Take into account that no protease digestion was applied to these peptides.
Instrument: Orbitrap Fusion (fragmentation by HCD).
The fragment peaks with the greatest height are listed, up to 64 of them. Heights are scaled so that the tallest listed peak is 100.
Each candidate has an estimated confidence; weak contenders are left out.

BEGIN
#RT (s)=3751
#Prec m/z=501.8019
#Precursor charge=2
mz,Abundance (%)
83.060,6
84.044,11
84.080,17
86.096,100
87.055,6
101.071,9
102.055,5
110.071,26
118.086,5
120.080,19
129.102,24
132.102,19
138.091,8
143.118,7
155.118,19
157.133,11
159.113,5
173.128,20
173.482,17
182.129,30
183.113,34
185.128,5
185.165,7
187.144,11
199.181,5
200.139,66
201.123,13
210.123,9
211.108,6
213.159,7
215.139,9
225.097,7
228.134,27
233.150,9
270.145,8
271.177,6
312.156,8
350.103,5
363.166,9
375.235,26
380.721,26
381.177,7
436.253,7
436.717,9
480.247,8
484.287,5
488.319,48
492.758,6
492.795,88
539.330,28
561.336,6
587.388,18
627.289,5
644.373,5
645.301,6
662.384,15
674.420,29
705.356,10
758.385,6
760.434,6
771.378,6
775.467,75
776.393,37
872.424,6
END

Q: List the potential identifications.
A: QVTSVLSRL
ID confidence: 0.99

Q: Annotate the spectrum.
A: immonium Q-17 84.044, immonium L/I 86.096, a1 101.071, y1 132.102, int. VT-28 173.128, int. VT-18 183.113, int. VL-28 185.165, a2 200.139, int. VT 201.123, b2-18 210.123, b2-17 211.108, int. VL 213.159, b2 228.134, y2-17 271.177, b3-17 312.156, y3 375.235, b8^2+ 436.253, y4 488.319, precursor-18^2+ 492.795, y5 587.388, y6 674.420, y7 775.467